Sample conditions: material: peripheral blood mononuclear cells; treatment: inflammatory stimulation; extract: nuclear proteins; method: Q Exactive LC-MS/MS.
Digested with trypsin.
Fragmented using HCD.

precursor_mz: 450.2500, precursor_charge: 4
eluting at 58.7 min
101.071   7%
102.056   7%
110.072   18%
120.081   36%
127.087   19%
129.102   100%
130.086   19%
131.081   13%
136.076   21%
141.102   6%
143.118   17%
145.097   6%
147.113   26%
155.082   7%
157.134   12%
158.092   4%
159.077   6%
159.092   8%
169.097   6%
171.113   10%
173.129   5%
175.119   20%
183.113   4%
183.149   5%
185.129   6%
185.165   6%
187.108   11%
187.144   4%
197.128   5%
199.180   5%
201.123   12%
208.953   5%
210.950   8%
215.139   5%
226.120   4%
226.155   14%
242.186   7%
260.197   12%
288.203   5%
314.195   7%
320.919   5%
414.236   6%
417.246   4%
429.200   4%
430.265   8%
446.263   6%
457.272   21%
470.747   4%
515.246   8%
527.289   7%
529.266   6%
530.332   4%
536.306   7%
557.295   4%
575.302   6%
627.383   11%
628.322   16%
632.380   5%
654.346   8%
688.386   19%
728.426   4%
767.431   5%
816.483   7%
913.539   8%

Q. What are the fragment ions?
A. {"102.056": "Imm-E", "129.102": "y1-H2O", "130.086": "y1-NH3", "141.102": "b3-H2O²⁺", "147.113": "y1", "242.186": "b2", "260.197": "y2", "414.236": "b4", "429.200": "int(DVDV)", "446.263": "y4", "457.272": "y8²⁺", "536.306": "y10²⁺", "557.295": "y5-H2O", "575.302": "y5", "628.322": "b6", "654.346": "int(PKLEGE)", "688.386": "y6", "816.483": "y7", "913.539": "y8"}

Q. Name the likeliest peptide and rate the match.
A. IKGDVDVSAPKLEGELK
Assignment confidence: 90%